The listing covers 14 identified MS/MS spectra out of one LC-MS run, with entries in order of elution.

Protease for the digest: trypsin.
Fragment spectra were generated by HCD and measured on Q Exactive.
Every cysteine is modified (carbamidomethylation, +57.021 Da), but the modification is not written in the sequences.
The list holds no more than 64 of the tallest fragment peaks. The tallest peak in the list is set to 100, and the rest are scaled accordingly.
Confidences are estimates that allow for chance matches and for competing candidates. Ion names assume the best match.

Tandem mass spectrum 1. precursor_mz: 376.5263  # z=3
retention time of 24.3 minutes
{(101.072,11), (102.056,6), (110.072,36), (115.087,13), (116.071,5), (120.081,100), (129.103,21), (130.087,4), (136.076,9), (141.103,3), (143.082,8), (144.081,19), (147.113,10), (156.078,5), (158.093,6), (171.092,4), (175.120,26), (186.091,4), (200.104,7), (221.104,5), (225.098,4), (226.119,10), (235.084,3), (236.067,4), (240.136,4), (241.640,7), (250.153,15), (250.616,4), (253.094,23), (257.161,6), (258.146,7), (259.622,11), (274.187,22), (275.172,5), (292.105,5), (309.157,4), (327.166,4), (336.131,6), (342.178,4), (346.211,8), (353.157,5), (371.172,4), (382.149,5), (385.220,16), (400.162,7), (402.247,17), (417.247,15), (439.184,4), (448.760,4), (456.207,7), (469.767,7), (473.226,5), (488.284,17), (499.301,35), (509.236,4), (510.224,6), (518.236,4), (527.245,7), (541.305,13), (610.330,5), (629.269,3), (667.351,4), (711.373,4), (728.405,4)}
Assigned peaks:
175.120,y1+
274.187,y2+
402.247,y3+
499.301,y4+
250.153,y4++
728.405,y6+
400.162,b3+
629.269,b5+
158.093,y1-NH3+
257.161,y2-NH3+
385.220,y3-NH3+
241.640,y4-NH3++
610.330,y5-NH3+
711.373,y6-NH3+
382.149,b3-H2O+
225.098,internal DH-CO
226.119,internal QP
253.094,internal DH
309.157,internal TQP-H2O
327.166,internal TQP
101.072,immonium Q
110.072,immonium H
120.081,immonium F
Call: FDHTQPQVR (very high, 99%)
Modifications: none

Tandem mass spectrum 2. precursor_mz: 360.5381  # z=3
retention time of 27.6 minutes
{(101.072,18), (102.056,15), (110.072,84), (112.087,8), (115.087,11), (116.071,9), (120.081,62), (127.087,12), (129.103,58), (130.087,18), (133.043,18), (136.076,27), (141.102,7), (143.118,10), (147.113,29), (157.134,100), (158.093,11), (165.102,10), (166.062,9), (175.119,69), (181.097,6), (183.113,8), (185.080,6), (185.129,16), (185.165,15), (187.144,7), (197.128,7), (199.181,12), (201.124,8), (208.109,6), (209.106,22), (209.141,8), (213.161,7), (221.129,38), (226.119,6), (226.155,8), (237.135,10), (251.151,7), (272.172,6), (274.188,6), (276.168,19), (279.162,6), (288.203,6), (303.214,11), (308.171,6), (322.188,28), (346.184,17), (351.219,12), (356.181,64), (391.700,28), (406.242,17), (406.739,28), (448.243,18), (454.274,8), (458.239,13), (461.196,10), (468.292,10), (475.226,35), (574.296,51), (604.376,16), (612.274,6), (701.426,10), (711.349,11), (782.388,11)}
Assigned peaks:
175.119,y1+
346.184,y3+
475.226,y4+
574.296,y5+
711.349,y6+
356.181,y6++
782.388,y7+
391.700,y7++
448.243,y8++
185.129,b2+
158.093,y1-NH3+
157.134,a2+
209.106,internal AH
209.141,internal HV-CO
237.135,internal HV
308.171,internal AHV
322.188,internal IAH
102.056,immonium E
110.072,immonium H
112.087,immonium R-NH3
Call: AIIAHVEGNR (very high, 99%)
Modifications: none

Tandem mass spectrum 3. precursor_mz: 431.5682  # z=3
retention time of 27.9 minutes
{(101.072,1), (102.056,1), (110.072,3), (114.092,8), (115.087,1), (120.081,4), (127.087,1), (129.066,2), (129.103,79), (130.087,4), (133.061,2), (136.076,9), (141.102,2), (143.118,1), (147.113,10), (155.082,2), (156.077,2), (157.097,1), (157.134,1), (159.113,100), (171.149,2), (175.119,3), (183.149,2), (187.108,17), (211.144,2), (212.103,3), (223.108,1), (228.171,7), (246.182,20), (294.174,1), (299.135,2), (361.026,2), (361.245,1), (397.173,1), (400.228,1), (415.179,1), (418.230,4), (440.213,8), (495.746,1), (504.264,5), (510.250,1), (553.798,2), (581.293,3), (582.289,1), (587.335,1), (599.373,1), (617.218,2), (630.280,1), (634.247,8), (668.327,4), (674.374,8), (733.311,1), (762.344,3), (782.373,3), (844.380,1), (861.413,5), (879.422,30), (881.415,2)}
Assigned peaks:
147.113,y1+
246.182,y2+
418.230,y4+
581.293,y5+
668.327,y6+
782.373,y7+
879.422,y8+
440.213,y8++
504.264,y9++
553.798,y10++
187.108,b2+
129.103,y1-H2O+
130.087,y1-NH3+
228.171,y2-H2O+
861.413,y8-H2O+
495.746,y9-NH3++
159.113,a2+
212.103,internal PN
299.135,internal PNS
634.247,internal PNSYGD
136.076,immonium Y
Call: SVVKPNSYGDVK (very high, 99%)
Modifications: none

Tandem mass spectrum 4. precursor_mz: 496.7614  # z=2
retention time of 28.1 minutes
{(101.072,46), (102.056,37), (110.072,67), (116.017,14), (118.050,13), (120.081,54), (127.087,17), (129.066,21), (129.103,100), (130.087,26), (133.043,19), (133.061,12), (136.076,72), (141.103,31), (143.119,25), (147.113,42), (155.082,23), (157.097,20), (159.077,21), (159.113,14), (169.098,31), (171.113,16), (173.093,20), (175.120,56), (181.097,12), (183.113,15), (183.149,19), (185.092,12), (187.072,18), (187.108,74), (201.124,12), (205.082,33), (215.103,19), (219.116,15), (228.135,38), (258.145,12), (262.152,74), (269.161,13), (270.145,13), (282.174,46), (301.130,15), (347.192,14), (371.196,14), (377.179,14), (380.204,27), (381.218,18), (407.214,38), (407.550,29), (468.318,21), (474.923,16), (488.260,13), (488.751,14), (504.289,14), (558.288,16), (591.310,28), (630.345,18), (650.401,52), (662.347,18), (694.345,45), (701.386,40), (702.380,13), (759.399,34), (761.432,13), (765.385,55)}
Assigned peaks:
147.113,y1+
347.192,y3+
694.345,y6+
765.385,y7+
129.066,b2+
228.135,b3+
129.103,y1-H2O+
130.087,y1-NH3+
258.145,y2-H2O+
630.345,y6-CH4SO+
701.386,y7-CH4SO+
101.072,a2+
102.056,immonium E
Call: AGVASM[Oxidation]IAEK (very high, 99%)
Modifications: oxidation on M6

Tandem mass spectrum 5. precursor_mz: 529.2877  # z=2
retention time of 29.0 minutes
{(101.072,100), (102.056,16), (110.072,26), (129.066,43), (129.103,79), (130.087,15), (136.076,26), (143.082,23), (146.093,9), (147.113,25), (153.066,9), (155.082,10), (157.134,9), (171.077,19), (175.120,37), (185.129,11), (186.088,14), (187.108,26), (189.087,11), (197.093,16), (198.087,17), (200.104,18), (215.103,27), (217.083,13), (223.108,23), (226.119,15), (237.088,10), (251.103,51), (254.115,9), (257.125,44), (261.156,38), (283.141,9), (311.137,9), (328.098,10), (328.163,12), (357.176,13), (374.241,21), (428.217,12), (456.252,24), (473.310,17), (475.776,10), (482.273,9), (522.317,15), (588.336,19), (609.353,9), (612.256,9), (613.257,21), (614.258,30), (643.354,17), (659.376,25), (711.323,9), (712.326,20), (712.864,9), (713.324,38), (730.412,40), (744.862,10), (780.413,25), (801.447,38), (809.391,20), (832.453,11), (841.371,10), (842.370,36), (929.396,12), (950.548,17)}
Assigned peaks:
147.113,y1+
261.156,y2+
374.241,y3+
473.310,y4+
588.336,y5+
659.376,y6+
730.412,y7+
801.447,y8+
129.066,b2+
257.125,b3+
328.163,b4+
129.103,y1-H2O+
130.087,y1-NH3+
456.252,y9-H2O++
311.137,b4-NH3+
101.072,a2+
357.176,internal AADV
Call: GAQAAADVINK (very high, 99%)
Modifications: none

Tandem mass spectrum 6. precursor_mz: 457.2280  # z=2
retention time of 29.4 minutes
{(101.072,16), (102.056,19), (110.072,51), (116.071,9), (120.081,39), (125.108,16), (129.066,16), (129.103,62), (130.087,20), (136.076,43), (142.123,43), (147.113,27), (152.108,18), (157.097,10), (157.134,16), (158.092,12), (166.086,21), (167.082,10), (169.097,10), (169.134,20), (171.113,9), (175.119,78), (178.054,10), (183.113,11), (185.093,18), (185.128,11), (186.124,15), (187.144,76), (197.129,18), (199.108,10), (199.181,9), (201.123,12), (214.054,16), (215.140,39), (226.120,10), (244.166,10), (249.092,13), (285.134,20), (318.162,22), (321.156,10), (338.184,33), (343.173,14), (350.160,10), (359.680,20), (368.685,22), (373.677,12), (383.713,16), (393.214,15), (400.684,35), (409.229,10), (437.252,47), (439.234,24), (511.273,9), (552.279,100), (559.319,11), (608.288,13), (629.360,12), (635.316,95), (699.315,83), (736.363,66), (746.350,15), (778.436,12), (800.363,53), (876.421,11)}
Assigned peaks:
175.119,y1+
338.184,y2+
437.252,y3+
552.279,y4+
699.315,y5+
350.160,y5++
800.363,y6+
400.684,y6++
215.140,b2+
158.092,y1-NH3+
321.156,y2-NH3+
635.316,y5-CH4SO+
318.162,y5-CH4SO++
736.363,y6-CH4SO+
368.685,y6-CH4SO++
197.129,b2-H2O+
187.144,a2+
136.076,immonium Y
Call: LTM[Oxidation]DVYR (very high, 99%)
Modifications: oxidation on M3

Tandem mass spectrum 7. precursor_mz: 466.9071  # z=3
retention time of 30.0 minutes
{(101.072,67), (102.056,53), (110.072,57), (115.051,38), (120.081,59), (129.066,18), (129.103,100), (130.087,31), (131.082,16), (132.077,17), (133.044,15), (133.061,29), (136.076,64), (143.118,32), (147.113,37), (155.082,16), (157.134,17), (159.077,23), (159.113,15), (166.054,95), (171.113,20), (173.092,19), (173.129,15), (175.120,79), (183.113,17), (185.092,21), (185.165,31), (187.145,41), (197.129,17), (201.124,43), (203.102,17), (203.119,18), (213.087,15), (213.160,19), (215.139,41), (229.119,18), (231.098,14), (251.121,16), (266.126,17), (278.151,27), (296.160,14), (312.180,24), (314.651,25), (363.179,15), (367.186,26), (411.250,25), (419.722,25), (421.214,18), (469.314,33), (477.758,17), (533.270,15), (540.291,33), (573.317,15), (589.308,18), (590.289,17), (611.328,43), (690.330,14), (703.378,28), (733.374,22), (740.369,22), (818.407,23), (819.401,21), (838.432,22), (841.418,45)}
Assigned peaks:
175.120,y1+
312.180,y2+
411.250,y3+
540.291,y4+
611.328,y5+
740.369,y6+
841.418,y7+
421.214,y7++
477.758,y8++
115.051,b2+
101.072,immonium Q
102.056,immonium E
110.072,immonium H
Call: GGQTTLTEAEVHR (very high, 99%)
Modifications: none

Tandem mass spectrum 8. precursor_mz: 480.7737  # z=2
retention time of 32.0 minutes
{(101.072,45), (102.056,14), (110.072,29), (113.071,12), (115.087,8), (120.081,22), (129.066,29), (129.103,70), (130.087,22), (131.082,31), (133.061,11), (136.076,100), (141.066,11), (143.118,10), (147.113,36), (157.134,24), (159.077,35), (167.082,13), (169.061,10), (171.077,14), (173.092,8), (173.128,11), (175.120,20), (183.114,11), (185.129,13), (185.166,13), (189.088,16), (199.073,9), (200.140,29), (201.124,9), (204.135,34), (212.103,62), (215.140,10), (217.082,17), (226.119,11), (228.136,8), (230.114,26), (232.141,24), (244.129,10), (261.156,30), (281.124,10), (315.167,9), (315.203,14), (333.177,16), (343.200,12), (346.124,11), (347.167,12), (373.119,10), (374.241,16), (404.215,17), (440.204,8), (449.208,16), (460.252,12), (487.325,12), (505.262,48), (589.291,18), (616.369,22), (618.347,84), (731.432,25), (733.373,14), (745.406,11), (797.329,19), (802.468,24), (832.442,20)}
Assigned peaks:
147.113,y1+
204.135,y2+
333.177,y3+
404.215,y4+
505.262,y5+
618.347,y6+
731.432,y7+
802.468,y8+
159.077,b2+
230.114,b3+
343.200,b4+
129.103,y1-H2O+
130.087,y1-NH3+
315.167,y3-H2O+
244.129,y5-H2O++
141.066,b2-H2O+
212.103,b3-H2O+
131.082,a2+
315.203,a4+
102.056,immonium E
Call: ASAILTAEGK (very high, 99%)
Modifications: none

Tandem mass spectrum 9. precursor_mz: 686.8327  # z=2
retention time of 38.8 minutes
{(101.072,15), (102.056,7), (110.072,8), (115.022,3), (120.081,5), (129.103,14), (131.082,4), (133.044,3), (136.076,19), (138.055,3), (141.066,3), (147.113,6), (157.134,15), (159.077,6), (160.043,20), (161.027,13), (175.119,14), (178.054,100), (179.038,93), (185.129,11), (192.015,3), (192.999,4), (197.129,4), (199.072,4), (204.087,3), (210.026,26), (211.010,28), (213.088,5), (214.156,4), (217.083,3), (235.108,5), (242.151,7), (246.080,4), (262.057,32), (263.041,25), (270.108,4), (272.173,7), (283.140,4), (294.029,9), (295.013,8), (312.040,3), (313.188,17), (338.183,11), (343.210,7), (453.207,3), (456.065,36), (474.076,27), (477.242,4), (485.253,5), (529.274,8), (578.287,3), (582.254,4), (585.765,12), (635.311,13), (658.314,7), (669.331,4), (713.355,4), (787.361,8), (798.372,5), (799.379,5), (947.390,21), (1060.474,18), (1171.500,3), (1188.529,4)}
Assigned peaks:
175.119,y1+
272.173,y2+
343.210,y3+
529.274,y5+
658.314,y6+
787.361,y7+
947.390,y8+
1060.474,y9+
1188.529,y10+
185.129,b2+
313.188,b3+
1171.500,y10-NH3+
585.765,y10-H2O++
157.134,a2+
101.072,immonium Q
102.056,immonium E
133.044,immonium C(cam)
Call: AIQLCEEGEAPR (very high, 99%)
Modifications: only the fixed ones

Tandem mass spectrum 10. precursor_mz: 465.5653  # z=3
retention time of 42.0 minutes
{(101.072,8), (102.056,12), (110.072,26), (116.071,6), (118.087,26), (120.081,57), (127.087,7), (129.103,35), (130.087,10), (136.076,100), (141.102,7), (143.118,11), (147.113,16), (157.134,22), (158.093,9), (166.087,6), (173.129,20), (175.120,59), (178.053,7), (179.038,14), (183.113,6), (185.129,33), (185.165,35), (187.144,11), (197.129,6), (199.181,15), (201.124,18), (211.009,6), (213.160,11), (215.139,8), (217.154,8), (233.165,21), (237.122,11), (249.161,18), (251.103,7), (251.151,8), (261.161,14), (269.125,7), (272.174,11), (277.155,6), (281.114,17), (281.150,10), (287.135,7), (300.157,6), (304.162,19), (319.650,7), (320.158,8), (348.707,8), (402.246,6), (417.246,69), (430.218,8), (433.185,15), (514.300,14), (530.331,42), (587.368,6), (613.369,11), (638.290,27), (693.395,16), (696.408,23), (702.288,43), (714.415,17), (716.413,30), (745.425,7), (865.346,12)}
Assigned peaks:
175.120,y1+
304.162,y2+
417.246,y3+
530.331,y4+
693.395,y5+
433.185,b3+
702.288,b6+
865.346,b7+
158.093,y1-NH3+
287.135,y2-NH3+
638.290,b6-CH4SO+
102.056,immonium E
136.076,immonium Y
Call: M[Oxidation]REPGDYLIER (very high, 99%)
Modifications: oxidation on M1

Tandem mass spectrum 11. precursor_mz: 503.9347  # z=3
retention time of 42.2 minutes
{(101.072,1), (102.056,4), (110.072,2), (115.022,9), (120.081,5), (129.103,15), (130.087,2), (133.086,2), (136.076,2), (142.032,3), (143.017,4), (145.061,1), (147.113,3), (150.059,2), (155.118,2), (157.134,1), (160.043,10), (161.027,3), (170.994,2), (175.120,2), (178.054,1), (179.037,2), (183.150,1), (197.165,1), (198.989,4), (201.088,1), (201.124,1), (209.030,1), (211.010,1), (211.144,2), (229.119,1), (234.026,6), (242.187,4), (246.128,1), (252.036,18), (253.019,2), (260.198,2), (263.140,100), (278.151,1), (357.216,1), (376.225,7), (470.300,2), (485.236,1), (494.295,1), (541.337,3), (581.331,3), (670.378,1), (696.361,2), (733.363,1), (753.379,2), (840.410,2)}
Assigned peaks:
147.113,y1+
260.198,y2+
494.295,y4+
581.331,y5+
696.361,y6+
753.379,y7+
840.410,y8+
485.236,y9++
357.216,b3+
470.300,b4+
541.337,b5+
670.378,b6+
129.103,y1-H2O+
130.087,y1-NH3+
242.187,y2-H2O+
211.144,b2-NH3+
102.056,immonium E
120.081,immonium F
Call: KVEIAESGDSSFIK (high, 90%)
Modifications: none

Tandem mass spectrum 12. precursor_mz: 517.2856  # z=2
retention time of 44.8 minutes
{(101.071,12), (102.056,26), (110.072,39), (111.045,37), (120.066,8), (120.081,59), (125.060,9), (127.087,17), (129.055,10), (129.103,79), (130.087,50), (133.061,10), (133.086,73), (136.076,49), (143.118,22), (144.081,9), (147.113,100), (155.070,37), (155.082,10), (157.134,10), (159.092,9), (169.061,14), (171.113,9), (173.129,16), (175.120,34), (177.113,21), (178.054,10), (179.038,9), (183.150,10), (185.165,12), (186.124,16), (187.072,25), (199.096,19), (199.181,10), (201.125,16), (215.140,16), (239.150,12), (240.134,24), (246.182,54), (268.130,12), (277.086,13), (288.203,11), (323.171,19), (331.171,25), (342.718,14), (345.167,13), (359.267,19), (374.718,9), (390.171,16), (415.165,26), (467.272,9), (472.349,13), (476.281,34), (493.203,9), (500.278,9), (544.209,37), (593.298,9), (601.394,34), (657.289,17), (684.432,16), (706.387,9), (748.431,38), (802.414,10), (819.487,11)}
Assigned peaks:
147.113,y1+
246.182,y2+
359.267,y3+
472.349,y4+
601.394,y5+
748.431,y6+
374.718,y6++
187.072,b2+
129.103,y1-H2O+
130.087,y1-NH3+
684.432,y6-CH4SO+
342.718,y6-CH4SO++
169.061,b2-H2O+
268.130,b3-H2O+
415.165,b4-H2O+
544.209,b5-H2O+
657.289,b6-H2O+
102.056,a1+
390.171,internal M[Oxidation]EL
Call: EGVM[Oxidation]ELIVK (very high, 99%)
Modifications: oxidation on M4

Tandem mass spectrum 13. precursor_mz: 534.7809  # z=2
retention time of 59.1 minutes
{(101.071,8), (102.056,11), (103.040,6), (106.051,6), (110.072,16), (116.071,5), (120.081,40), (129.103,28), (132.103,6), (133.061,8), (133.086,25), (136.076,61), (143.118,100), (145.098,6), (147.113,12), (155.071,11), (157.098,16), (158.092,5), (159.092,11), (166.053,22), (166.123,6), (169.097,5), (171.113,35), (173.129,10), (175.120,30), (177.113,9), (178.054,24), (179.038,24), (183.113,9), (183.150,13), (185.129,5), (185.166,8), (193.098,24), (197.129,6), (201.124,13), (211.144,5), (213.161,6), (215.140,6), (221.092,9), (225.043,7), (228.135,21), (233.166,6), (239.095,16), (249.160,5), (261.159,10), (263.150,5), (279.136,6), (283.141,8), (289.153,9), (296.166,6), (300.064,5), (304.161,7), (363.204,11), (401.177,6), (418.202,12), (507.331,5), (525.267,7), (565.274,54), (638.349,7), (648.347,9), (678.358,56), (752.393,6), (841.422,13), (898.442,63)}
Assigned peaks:
175.120,y1+
304.161,y2+
418.202,y3+
565.274,y4+
283.141,y4++
678.358,y5+
841.422,y6+
898.442,y7+
171.113,b2+
228.135,b3+
158.092,y1-NH3+
401.177,y3-NH3+
143.118,a2+
193.098,internal GY-CO
221.092,internal GY
233.166,internal LF-CO
261.159,internal LF
102.056,immonium E
120.081,immonium F
136.076,immonium Y
Call: GLGYLFNER (very high, 99%)
Modifications: none

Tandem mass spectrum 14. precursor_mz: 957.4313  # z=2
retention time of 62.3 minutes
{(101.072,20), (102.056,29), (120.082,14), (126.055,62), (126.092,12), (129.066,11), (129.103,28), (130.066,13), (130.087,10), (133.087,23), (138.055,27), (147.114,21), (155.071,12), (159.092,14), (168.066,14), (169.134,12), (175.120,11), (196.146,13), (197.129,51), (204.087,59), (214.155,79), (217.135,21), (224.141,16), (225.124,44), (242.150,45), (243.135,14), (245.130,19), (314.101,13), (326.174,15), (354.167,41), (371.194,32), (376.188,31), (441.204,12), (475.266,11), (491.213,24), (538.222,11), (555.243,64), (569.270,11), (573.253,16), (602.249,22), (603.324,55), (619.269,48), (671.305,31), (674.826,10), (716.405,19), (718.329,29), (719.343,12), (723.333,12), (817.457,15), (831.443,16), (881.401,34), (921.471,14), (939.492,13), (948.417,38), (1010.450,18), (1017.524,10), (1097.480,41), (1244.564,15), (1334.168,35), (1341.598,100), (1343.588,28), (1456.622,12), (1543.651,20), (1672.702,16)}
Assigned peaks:
147.114,y1+
376.188,y3+
491.213,y4+
619.269,y5+
718.329,y6+
881.401,y7+
1010.450,y8+
1097.480,y9+
1244.564,y10+
1341.598,y11+
671.305,y11++
1456.622,y12+
1543.651,y13+
1672.702,y14+
242.150,b2+
371.194,b3+
573.253,b5+
129.103,y1-H2O+
130.087,y1-NH3+
602.249,y5-NH3+
224.141,b2-H2O+
225.124,b2-NH3+
354.167,b3-NH3+
441.204,b4-NH3+
555.243,b5-H2O+
101.072,a1+
214.155,a2+
948.417,parent-H2O++
217.135,internal PF-CO
243.135,internal LE
245.130,internal PF
723.333,internal PFSEYV
102.056,immonium E
120.082,immonium F
Call: QLESDPFSEYVQDNDK (very high, 99%)
Modifications: none